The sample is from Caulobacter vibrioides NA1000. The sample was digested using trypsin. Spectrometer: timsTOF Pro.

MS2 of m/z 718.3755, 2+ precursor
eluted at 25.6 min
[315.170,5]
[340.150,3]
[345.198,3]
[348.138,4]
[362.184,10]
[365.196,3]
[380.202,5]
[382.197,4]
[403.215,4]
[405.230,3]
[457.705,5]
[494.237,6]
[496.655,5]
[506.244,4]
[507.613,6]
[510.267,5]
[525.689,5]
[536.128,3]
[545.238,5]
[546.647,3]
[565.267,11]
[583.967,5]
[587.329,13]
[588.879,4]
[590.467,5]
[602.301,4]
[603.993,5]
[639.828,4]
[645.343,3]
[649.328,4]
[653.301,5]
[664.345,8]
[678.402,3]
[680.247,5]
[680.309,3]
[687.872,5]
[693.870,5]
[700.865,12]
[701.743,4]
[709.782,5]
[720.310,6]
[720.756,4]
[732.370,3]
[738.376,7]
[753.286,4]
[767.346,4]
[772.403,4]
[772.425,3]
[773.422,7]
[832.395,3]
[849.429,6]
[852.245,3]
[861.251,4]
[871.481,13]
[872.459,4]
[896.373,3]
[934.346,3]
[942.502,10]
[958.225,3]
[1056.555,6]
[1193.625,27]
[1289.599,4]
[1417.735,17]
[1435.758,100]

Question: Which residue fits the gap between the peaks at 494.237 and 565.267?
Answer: A residue mass of 71.037, that of alanine (A), matches the observed gap of 71.030.

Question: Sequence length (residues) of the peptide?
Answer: Number of residues: 13.

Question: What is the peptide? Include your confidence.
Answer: ELHNAVGQPAPFR
Confidence in the match: 99%
Runners-up: none in contention

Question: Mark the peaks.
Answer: 362.184 -> b3-H2O | 365.196 -> LHN internal | 494.237 -> b4 | 565.267 -> b5 | 587.329 -> y5 | 645.343 -> y12-NH3 2+ | 664.345 -> b6 | 772.403 -> y7 | 832.395 -> b8-NH3 | 849.429 -> b8 | 871.481 -> y8 | 942.502 -> y9 | 1056.555 -> y10 | 1193.625 -> y11

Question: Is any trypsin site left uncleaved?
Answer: No.